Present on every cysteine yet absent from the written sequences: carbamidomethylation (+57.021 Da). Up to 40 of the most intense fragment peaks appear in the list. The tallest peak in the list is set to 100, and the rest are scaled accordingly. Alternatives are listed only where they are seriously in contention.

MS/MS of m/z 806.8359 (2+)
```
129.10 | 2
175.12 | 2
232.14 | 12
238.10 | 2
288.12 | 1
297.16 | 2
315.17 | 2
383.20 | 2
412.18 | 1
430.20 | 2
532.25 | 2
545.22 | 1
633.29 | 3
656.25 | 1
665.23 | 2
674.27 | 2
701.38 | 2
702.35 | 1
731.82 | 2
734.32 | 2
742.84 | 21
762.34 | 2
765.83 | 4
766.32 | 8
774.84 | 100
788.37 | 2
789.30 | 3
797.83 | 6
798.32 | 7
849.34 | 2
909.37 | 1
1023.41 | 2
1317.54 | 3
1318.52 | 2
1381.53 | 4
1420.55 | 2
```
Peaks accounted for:
175.12: y1
232.14: y2
288.12: internal-ETG
297.16: b3-H2O
315.17: b3
532.25: y5
633.29: y6
762.34: y7
797.83: prec-H2O++
798.32: prec-NH3++
909.37: y8
1023.41: y9
1317.54: b12-CH4SO
1381.53: b12
1420.55: b13-H2O
Candidate sequences: {"KGEM[Oxidation]QNM[Oxidation]ETGQDGR": "99%"}
Chemical formula: C60H101N21O27S2; Theoretical neutral mass: 1611.6617 Da; Matched intensity: 24%; Bond coverage: 8 of 13; Neutral mass: 1611.657 Da; Order not fixed by the main ion series: K1-E3, M4-Q5, G10-D12

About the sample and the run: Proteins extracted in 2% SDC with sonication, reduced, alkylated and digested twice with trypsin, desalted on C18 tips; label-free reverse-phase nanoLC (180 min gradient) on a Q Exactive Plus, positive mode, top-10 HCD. Conditions of this sample: organism: Synechococcus; treatment: cyanophage infection. Protein digestion was performed with trypsin. Fragmentation type: HCD.